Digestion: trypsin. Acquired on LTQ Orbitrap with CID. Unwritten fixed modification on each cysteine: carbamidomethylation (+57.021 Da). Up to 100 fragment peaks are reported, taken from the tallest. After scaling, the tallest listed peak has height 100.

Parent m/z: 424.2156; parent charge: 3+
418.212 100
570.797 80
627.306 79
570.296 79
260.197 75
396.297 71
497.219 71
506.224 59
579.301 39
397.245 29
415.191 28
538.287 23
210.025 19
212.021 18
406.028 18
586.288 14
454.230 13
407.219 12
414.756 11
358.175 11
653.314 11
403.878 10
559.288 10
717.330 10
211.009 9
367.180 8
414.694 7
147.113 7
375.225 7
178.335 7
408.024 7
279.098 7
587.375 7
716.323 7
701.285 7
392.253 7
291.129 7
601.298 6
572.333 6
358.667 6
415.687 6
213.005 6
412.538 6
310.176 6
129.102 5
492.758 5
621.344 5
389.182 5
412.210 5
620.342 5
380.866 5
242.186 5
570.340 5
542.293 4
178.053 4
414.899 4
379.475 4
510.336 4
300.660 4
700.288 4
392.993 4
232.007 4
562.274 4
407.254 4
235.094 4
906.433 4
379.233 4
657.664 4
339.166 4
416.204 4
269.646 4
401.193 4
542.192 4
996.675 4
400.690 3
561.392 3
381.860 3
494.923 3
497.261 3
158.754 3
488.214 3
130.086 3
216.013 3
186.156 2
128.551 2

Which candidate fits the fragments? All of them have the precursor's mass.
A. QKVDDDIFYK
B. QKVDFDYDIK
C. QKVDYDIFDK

Chosen: B (QKVDFDYDIK). Per candidate, the matched b and y ions number 5 for A, 8 for B and 2 for C.

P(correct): 0.99
Peak labels: y1-H2O (129.10); y1-NH3 (130.09); y1 (147.11); y2-H2O (242.19); y2 (260.20); y4++ (269.65); b5-H2O++ (300.66); b6-H2O++ (358.18); b6-NH3++ (358.67); b6++ (367.18); y3 (375.23); parent-H2O+++ (418.21); b4-NH3 (454.23); b8-H2O++ (497.22); b8++ (506.22); y4 (538.29); b5-NH3 (601.30); y5 (653.31); b6-NH3 (716.32)